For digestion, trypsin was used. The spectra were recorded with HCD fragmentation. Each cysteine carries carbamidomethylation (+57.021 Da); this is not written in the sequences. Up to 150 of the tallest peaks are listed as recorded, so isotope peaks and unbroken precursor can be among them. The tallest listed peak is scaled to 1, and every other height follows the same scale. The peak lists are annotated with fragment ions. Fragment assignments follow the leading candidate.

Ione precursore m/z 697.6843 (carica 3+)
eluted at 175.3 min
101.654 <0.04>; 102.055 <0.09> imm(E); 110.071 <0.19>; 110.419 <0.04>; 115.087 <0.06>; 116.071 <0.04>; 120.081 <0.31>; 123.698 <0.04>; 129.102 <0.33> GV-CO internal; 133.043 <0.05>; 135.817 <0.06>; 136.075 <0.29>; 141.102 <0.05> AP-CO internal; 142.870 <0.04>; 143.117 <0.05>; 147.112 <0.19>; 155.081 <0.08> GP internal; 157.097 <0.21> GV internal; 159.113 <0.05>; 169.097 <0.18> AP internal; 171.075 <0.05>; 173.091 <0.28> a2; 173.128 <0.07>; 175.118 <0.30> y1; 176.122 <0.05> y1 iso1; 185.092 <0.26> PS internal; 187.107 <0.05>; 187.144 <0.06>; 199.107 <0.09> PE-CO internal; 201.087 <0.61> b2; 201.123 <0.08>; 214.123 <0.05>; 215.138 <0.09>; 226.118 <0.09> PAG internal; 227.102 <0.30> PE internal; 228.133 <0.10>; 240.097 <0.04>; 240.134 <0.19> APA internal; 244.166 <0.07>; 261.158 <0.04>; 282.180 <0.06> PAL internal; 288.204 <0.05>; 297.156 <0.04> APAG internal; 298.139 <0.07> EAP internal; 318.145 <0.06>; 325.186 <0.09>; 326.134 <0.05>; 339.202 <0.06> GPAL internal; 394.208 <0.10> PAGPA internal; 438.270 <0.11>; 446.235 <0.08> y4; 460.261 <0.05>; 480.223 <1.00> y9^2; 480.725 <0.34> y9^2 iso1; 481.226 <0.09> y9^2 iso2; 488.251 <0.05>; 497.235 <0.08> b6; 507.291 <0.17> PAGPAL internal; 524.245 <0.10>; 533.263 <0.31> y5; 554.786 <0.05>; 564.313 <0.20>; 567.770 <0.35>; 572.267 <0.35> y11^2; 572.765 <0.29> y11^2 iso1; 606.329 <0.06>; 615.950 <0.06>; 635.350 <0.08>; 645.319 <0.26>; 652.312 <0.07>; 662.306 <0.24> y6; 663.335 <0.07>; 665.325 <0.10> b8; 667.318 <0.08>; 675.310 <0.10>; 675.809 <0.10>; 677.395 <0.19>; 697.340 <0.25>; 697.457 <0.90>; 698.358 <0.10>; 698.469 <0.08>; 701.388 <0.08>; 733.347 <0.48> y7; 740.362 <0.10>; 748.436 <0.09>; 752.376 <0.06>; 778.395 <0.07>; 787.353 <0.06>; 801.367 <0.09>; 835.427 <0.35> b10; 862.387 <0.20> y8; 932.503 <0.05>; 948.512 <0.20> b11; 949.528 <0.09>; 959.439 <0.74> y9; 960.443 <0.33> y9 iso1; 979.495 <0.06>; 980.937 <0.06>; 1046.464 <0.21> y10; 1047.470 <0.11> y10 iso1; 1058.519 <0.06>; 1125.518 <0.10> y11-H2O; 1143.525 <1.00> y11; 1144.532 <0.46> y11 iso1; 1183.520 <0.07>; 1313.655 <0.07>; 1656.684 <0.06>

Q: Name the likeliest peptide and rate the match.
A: AEAPAGPALGLPSPEAESGVDR, high, 99%

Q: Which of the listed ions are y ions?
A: y1, y4, y5, y6, y7, y8, y9, y10 and y11.

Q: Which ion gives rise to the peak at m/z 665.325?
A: m/z 665.325 is b8: the first 8 residues (AEAPAGPA), charge 1+.

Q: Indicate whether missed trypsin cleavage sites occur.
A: No missed sites.

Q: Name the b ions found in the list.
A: b2, b6, b8, b10 and b11.